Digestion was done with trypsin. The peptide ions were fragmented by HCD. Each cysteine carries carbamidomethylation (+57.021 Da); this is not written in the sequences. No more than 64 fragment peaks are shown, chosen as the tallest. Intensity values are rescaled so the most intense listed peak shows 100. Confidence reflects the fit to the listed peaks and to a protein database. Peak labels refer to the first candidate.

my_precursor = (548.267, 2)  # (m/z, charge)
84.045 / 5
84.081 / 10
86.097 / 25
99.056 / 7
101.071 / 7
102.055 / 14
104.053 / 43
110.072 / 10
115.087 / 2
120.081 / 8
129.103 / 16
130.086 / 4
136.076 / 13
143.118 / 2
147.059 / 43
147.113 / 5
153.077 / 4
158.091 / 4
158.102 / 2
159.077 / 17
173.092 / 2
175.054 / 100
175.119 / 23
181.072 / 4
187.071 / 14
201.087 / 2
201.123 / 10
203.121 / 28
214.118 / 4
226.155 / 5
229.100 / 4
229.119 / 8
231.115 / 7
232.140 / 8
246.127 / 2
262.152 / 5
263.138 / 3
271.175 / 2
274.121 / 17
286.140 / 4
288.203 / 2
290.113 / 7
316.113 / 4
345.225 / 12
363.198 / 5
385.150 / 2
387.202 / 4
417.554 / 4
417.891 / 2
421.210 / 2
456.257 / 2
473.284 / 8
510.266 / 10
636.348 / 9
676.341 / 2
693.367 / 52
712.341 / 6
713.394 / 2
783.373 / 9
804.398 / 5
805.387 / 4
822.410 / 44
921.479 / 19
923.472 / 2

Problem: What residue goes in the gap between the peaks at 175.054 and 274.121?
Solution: Subtraction gives 99.067, which matches the residue mass of valine (V) (99.068).

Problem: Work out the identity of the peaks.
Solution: {"175.119": "y1", "288.203": "y2", "345.225": "y3", "473.284": "y4", "636.348": "y5", "693.367": "y6", "822.410": "y7", "921.479": "y8", "175.054": "b1", "274.121": "b2", "158.091": "y1-NH3", "271.175": "y2-NH3", "456.257": "y4-NH3", "676.341": "y6-NH3", "804.398": "y7-H2O", "805.387": "y7-NH3", "385.150": "b3-H2O", "147.059": "a1", "246.127": "a2", "159.077": "internal EG-CO", "187.071": "internal EG", "201.123": "internal VE-CO", "229.119": "internal VE", "286.140": "internal VEG", "84.045": "imm. E-H2O", "86.097": "imm. L/I", "101.071": "imm. Q", "102.055": "imm. E", "104.053": "imm. M", "136.076": "imm. Y"}

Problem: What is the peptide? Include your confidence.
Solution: (+43.01)-MVEGYQGLR
Match confidence: 0.99

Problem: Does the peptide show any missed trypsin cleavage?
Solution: None.

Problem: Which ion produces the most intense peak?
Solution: m/z 175.054 = b1; the first residue (M), charge 1+.

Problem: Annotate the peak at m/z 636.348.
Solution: m/z 636.348 represents y5, namely the last 5 residues (YQGLR), charge 1+.

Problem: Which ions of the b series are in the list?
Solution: b1 and b2.